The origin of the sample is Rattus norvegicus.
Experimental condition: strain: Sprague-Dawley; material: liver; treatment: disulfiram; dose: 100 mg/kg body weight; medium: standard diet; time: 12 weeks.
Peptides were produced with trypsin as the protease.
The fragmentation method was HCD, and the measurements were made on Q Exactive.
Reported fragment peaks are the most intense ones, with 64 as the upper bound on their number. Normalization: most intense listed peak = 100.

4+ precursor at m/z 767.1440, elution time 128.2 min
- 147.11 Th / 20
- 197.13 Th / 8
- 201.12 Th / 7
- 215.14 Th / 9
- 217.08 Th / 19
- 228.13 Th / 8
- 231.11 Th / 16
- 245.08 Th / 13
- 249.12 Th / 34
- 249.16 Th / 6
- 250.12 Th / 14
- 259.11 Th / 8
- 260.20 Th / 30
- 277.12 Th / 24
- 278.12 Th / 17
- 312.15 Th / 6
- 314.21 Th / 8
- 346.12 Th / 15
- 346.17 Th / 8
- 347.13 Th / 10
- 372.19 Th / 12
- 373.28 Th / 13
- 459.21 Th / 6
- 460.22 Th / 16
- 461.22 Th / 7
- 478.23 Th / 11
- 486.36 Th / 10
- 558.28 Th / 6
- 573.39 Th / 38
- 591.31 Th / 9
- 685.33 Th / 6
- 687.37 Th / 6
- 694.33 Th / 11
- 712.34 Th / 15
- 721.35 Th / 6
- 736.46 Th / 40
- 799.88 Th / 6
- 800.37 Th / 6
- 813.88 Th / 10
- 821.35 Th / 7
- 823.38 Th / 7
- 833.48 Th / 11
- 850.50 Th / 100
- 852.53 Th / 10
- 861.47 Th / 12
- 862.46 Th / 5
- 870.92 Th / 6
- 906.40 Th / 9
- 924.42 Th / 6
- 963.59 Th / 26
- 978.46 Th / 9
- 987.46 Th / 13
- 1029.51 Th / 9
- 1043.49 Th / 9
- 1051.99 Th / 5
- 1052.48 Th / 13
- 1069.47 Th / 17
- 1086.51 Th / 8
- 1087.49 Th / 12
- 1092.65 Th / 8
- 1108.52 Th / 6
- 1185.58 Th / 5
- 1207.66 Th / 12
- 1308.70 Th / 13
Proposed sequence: EFIANHPDYKQDSVITDEINYSLILK (very high, 99%)
Mods: none | Monoisotopic mass: 3064.5393 Da | Error: +2.5 ppm | Intensity explained: 75% | Cleavages seen: 15 of 25 | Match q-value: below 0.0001 | Protein match: Glutamate--cysteine ligase catalytic subunit (Gclc, P19468) | Taxon: Rattus norvegicus | Neutral mass: 3064.547 Da
Peaks accounted for: {"y1": 147.11, "int IT-H2O": 197.13, "int SL": 201.12, "int IT": 215.14, "int TD": 217.08, "int IN": 228.13, "int DE": 245.08, "a2": 249.12, "b2-H2O": 259.11, "y2": 260.20, "b2": 277.12, "int NY": 278.12, "int VIT": 314.21, "int TDE": 346.12, "b3-H2O": 372.19, "y3": 373.28, "int ITDE": 459.21, "int INYS": 478.23, "y4": 486.36, "y5": 573.39, "b6-H2O": 694.33, "b6": 712.34, "y6": 736.46, "b14-H2O++": 813.88, "y7-NH3": 833.48, "y7": 850.50, "b15-NH3++": 870.92, "b8-H2O": 906.40, "b8": 924.42, "y8": 963.59, "b17-H2O++": 978.46, "b17++": 987.46, "b18++": 1051.99, "b18++ iso1": 1052.48, "b9-H2O": 1069.47, "b9": 1087.49, "y10": 1207.66, "y11": 1308.70}